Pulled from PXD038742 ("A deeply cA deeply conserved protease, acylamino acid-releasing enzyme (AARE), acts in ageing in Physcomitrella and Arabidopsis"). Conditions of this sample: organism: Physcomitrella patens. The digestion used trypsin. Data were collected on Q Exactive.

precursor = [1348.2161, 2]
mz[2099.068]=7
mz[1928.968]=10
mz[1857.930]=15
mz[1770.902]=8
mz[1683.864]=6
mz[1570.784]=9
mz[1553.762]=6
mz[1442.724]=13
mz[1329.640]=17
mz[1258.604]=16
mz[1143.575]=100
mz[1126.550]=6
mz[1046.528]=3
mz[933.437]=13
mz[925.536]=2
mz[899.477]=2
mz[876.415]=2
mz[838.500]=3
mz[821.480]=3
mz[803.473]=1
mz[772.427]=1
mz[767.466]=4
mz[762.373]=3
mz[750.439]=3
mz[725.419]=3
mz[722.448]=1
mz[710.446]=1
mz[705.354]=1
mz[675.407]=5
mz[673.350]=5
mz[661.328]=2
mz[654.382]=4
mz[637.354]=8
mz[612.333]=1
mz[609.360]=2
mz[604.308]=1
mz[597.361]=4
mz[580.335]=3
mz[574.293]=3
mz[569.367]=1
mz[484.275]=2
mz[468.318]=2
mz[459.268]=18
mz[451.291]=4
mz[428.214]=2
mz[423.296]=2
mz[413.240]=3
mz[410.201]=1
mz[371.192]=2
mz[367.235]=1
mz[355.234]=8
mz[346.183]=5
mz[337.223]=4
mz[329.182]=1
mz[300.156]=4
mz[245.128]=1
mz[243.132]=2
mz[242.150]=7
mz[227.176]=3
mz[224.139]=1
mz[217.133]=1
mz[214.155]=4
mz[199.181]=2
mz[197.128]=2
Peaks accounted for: 199.181 (int(IL-CO)); 214.155 (a2); 224.139 (b2-H2O); 227.176 (int(IL)); 242.150 (b2); 243.132 (int(LE)); 300.156 (int(LEG)); 329.182 (int(SLQ)); 337.223 (b3-H2O); 346.183 (y3); 355.234 (b3); 371.192 (int(EGLA)); 413.240 (int(LLEG)); 428.214 (int(QLAD)); 451.291 (b4-NH3); 459.268 (y4); 468.318 (b4); 569.367 (a5); 574.293 (y5); 580.335 (b5-NH3); 597.361 (b5); 637.354 (b6-NH3); 654.382 (b6); 661.328 (y6); 750.439 (b7-NH3); 762.373 (y7); 767.466 (b7); 821.480 (b8-NH3); 838.500 (b8); 876.415 (y8); 925.536 (b9); 933.437 (y9); 1046.528 (y10); 1126.550 (y11-NH3); 1143.575 (y11); 1258.604 (y12); 1329.640 (y13); 1442.724 (y14); 1553.762 (y15-NH3); 1570.784 (y15); 1683.864 (y16); 1770.902 (y17); 1857.930 (y18); 1928.968 (y19); 2099.068 (y21)
Putative peptide: QILLEGLASSLQLADPLGNTSDLGNR, 99%
PTMs: none; Elemental formula: C115H195N33O41; Monoisotopic mass: 2694.4188 Da; Precursor mass error: -0.4 ppm